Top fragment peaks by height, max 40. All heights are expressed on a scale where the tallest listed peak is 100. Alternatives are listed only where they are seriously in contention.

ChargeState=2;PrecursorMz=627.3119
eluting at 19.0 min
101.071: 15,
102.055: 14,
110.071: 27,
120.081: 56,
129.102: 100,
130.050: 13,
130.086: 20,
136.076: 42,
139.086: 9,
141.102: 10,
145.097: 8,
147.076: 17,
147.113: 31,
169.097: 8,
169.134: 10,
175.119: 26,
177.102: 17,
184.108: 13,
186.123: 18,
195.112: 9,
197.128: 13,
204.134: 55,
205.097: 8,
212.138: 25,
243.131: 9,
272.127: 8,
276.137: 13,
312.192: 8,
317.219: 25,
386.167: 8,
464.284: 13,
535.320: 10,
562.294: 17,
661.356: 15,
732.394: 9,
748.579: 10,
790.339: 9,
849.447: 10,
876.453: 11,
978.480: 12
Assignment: M[+15.9949]KENAEAFLGK (confident, 99%)
Elemental formula: C54H88N14O18S
Monoisotopic mass: 1252.6122 Da
Matched intensity: 56%
Cleavages seen: 7 of 10
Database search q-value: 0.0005
From protein: Heat shock 70 kDa protein (P11144)
Species: Plasmodium falciparum
What each peak is: E immonium = 102.055, F immonium = 120.081, y_1-H2O = 129.102, y_1-NH3 = 130.086, y_1 = 147.113, y_2-H2O = 186.123, y_2 = 204.134, b_2-CH4SO = 212.138, b_2 = 276.137, y_3 = 317.219, int NAEA = 386.167, y_4 = 464.284, y_5 = 535.320, b_7 = 790.339, y_8 = 849.447, y_9 = 978.480

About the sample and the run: Sample organism: Plasmodium falciparum 3D7. Sample conditions: genotype: episomal PfRbx1-myc expression; treatment: Myc-Trap immunoprecipitation; extract: anti-Myc immunoprecipitate eluate. Proteins were cut into peptides with trypsin. Instrument: Q Exactive HF, HCD.